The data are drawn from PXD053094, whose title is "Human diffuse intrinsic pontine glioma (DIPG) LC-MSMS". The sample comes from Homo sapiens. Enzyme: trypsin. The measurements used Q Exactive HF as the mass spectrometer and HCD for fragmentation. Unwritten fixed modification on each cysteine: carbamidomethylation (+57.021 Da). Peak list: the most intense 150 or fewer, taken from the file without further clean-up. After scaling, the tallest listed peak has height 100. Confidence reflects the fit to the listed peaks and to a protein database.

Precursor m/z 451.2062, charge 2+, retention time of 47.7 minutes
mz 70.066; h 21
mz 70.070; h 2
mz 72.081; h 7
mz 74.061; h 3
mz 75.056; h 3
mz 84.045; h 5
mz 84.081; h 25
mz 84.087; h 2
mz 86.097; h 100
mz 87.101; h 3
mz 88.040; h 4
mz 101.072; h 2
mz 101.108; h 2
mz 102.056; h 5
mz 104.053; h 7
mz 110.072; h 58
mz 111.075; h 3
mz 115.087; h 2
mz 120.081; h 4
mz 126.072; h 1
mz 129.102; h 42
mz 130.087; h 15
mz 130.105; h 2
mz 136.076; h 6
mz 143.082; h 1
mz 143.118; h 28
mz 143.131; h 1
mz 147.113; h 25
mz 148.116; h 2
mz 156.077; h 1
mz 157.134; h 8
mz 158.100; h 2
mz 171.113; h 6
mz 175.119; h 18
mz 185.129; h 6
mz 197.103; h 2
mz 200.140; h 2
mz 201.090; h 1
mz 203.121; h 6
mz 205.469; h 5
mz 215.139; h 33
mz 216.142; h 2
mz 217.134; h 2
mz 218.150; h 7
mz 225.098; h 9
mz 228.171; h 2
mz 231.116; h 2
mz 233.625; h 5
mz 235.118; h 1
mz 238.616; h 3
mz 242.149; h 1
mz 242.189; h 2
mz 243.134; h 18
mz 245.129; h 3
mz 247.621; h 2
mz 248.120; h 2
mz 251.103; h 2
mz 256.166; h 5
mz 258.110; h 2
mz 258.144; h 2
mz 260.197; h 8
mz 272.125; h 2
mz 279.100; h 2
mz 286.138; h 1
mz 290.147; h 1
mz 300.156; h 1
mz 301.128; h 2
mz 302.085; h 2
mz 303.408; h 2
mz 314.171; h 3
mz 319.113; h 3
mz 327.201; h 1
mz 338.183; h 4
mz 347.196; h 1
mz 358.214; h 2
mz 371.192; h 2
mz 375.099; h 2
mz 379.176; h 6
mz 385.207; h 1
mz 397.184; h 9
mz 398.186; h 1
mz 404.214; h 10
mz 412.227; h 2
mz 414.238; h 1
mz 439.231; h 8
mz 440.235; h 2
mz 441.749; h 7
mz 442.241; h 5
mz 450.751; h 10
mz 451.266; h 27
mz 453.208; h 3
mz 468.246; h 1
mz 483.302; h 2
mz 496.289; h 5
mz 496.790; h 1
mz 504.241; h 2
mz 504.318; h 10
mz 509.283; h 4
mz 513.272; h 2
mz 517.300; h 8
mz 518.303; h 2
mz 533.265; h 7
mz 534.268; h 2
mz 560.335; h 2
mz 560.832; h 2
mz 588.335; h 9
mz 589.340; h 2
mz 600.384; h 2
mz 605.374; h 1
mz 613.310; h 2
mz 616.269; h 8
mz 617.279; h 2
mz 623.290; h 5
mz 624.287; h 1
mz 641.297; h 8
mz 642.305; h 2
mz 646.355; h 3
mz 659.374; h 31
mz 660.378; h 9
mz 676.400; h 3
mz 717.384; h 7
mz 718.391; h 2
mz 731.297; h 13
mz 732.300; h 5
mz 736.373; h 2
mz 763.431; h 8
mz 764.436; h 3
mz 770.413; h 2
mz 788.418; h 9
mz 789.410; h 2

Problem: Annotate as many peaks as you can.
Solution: 175.119 [y(1)], 290.147 [y(2)], 453.208 [y(3)], 616.269 [y(4)], 731.297 [y(5)], 171.113 [b(2)], 286.138 [b(3)], 143.118 [a(2)], 258.144 [a(3)], 86.097 [Imm-L/I], 88.040 [Imm-D], 136.076 [Imm-Y], 87.101 [Imm-L/I 13C], 732.300 [y(5) 13C]

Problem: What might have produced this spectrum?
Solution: GIDYYDR
Chance of being right: 0.98

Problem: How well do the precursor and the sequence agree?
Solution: A theoretical m/z of 451.2061 puts the error at +0.1 ppm.

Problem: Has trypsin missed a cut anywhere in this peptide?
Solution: None present.